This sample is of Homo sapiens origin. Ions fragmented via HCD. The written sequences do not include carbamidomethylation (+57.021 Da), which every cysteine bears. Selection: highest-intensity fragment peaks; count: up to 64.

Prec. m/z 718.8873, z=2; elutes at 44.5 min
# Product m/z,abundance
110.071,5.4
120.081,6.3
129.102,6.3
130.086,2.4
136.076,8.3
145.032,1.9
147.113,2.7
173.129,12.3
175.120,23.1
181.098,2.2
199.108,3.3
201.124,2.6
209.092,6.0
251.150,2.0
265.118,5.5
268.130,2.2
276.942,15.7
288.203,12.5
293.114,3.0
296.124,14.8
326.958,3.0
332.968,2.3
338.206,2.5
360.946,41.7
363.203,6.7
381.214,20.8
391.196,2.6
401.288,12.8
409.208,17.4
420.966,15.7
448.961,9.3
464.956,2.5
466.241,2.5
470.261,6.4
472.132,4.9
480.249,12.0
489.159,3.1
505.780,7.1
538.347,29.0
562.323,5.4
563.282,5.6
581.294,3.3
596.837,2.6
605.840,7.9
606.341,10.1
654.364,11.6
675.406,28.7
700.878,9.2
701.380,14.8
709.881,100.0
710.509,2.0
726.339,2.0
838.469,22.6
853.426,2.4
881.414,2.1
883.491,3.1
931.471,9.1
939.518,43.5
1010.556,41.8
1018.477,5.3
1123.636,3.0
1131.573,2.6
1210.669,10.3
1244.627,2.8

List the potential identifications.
{"EPSLATYHHIIR": "99%"}

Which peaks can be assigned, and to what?
y1 (175.120), y2 (288.203), y3 (401.288), y4 (538.347), y5 (675.406), y6 (838.469), y7 (939.518), y7++ (470.261), y8 (1010.556), y8++ (505.780), y9 (1123.636), y9++ (562.323), y10 (1210.669), y10++ (605.840), y11++ (654.364), y10-H2O++ (596.837), b2-H2O (209.092), b3-H2O (296.124), b4-H2O (409.208), b5-H2O (480.249), b6-H2O (581.294), b8-H2O (881.414), b9-H2O (1018.477), a2 (199.108), precursor-H2O++ (709.881), internal-SL-CO (173.129), internal-SL (201.124), internal-HI (251.150), internal-TY (265.118), H immonium (110.071), Y immonium (136.076), y10++ 13C (606.341)

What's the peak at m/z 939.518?
For m/z 939.518, the assignment is y7: the last 7 residues (TYHHIIR), charge 1+.